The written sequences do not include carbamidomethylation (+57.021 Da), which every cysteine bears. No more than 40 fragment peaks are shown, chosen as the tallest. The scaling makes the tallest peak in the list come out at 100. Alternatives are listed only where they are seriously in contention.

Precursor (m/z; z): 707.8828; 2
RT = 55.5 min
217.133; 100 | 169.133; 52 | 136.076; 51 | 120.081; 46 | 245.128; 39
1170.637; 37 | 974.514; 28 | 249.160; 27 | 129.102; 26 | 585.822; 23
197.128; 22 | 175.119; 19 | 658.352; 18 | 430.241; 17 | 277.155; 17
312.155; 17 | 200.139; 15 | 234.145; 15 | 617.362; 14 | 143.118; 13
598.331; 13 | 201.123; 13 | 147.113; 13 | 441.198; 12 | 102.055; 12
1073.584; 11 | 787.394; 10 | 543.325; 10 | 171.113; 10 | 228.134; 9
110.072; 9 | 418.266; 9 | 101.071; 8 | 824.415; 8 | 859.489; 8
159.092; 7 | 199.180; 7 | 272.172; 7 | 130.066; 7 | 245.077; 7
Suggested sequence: PFPVDELAQALSK
Confidence: 0.99
Mods: none
Formula: C65H103N15O20
Calculated mass: 1413.7504 Da
Intensity explained: 65%
Cleavages seen: 8 of 12
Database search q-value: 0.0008
Organism: Acetivibrio thermocellus
Peak identities: imm Q (101.071), imm E (102.055), imm F (120.081), y1-H2O (129.102), y1 (147.113), internal-PV-CO (169.133), internal-PV (197.128), internal-LS (201.123), a2 (217.133), y2 (234.145), internal-DE (245.077), b2 (245.128), internal-PVD (312.155), y4 (418.266), internal-PVDE (441.198), y11(2+) (585.822), y6 (617.362), y8 (859.489), y9 (974.514), y10 (1073.584), y11 (1170.637)

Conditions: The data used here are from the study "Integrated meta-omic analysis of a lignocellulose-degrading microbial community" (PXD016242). Sample details: organism: SEM1b microbial consortium (Ruminiclostridium thermocellum, Coprothermobacter proteolyticus, Methanothermobacter thermautotrophicus and others); material: cells from culture; medium: spruce cellulose medium; time: 23 h. Proteolysis: trypsin. Which instrument and fragmentation? Q Exactive and HCD.